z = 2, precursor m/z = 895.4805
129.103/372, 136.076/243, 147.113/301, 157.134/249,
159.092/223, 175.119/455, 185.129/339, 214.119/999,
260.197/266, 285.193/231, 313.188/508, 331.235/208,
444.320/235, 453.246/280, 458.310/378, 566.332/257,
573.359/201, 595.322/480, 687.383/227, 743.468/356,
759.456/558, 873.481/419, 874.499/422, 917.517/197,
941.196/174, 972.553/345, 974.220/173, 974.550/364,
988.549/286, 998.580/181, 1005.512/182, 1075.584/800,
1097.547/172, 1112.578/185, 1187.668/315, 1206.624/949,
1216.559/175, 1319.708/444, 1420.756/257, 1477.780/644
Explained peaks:
- b3, 214.119
- y11, 1206.624
- y10, 1075.584
- y14, 1477.780
- b4, 313.188
- y12, 1319.708
- y1-H2O, 129.103
- y7, 743.468
- int(LA), 185.129
- y1, 147.113
- y9, 988.549
- b6-H2O, 453.246
- y2, 260.197
- b7-H2O, 566.332
- y13, 1420.756
- int(LA-CO), 157.134
- y4, 444.320
- a4, 285.193
- y3, 331.235
- y5, 573.359
Proposed sequence: GGVVGTLMSNMGLELALK (99%)
Mods: none
Calculated monoisotopic mass: 1788.9478 Da
Matched intensity: 58%
Bonds covered: 13 of 17
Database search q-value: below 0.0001
Source protein: Phosphoglucosamine mutase (glmM, Q7MYY3)
Location: 278-295
Taxon: Photorhabdus laumondii
Neutral mass: 1788.946 Da
Order not shown by the fragments: G1-V3, N10-M11, G12-L13

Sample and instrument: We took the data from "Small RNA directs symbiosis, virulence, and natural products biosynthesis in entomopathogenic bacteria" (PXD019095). The biological material was derived from Photorhabdus laumondii. Proteolysis was carried out with trypsin. For these measurements the instrument was Q Exactive.